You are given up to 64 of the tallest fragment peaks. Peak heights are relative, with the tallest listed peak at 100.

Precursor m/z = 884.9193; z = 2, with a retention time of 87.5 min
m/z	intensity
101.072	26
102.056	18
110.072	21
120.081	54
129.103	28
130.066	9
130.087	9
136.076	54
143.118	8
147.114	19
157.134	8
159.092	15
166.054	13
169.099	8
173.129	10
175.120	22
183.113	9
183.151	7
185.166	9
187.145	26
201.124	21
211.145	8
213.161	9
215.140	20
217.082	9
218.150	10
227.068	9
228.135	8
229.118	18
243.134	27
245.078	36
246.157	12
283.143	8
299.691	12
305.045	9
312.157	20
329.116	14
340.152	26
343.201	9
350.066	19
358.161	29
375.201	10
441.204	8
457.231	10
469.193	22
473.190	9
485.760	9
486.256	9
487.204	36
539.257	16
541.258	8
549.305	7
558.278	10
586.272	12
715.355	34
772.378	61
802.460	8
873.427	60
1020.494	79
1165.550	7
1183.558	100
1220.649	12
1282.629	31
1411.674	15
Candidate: EDIEVYFTGPGWEAR (0.99)
PTMs: none
Chemical formula: C81H113N19O26
Theoretical neutral mass: 1767.8104 Da
Error: +7.7 ppm
Share of listed intensity explained: 67%
Backbone bonds with an ion: 11 of 14
Protein match: Transcription factor p65 (RELA, Q04206)
Protein's organism: Homo sapiens
Observed mass: 1767.824 Da
Annotated peaks: 1183.558 (y10); 1020.494 (y9); 772.378 (y7); 873.427 (y8); 120.081 (immonium F); 136.076 (immonium Y); 245.078 (b2); 487.204 (b4); 715.355 (y6); 1282.629 (y11); 358.161 (b3); 243.134 (int IE); 340.152 (b3-H2O); 175.120 (y1); 469.193 (b4-H2O); 201.124 (int DI-CO); 215.140 (int IE-CO); 102.056 (a1); 229.118 (int DI); 1411.674 (y12); 159.092 (immonium W); 586.272 (b5); 246.157 (y2); 558.278 (a5); 457.231 (int DIEV); 375.201 (y3); 227.068 (b2-H2O); 217.082 (a2); 1165.550 (y10-H2O)

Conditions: This sample is of Homo sapiens origin. Recorded for this sample: strain: U-2 OS; material: cells. The protein sample was treated with trypsin for digestion. Which instrument and fragmentation? Q Exactive HF and HCD.